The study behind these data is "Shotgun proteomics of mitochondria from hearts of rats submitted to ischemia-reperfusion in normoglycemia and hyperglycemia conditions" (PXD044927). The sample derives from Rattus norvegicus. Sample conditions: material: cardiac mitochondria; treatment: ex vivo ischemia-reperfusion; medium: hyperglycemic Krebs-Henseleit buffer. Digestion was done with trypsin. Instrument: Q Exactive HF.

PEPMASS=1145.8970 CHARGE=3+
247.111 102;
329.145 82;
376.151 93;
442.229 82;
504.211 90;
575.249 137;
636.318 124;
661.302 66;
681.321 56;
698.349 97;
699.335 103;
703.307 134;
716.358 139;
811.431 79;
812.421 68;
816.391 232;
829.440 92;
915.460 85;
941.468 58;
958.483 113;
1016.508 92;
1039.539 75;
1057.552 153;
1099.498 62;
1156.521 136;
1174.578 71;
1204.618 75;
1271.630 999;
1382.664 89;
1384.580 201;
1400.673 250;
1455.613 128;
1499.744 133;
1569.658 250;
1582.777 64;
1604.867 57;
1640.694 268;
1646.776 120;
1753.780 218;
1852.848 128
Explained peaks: 247.111 (internal VM[+15.9949]), 376.151 (internal M[+15.9949]VE), 504.211 (y3), 575.249 (y4), 636.318 (y11 2+), 698.349 (b8-H2O), 699.335 (b8-NH3), 703.307 (y5), 716.358 (b8), 811.431 (b9-H2O), 812.421 (b9-NH3), 816.391 (y6), 829.440 (b9), 915.460 (y7), 958.483 (b10), 1016.508 (y8), 1039.539 (b11-H2O), 1057.552 (b11), 1174.578 (y10), 1204.618 (b12), 1271.630 (y11), 1382.664 (y12-H2O), 1400.673 (y12), 1499.744 (y13), 1582.777 (y14-CH4SO), 1646.776 (y14)
Top candidate: TGTAASNLIEVFVDGQSVM[+15.9949]VEPGTTVLQAC[+125.0477]EK (high, 99%)
Modified residues: oxidation on M19 and N-ethylmaleimide on C30
Chemical formula: C147H239N37O53S2
Calculated mass: 3434.6585 Da
Precursor error: +3.1 ppm
Matched intensity: 68%
Bond coverage: 16 of 31
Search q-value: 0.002
From protein: NADH-ubiquinone oxidoreductase 75 kDa subunit, mitochondrial (Ndufs1, Q66HF1)
Location: 24-55
Species: Rattus norvegicus
Neutral mass: 3434.669 Da
Termini: one end was not made by the enzyme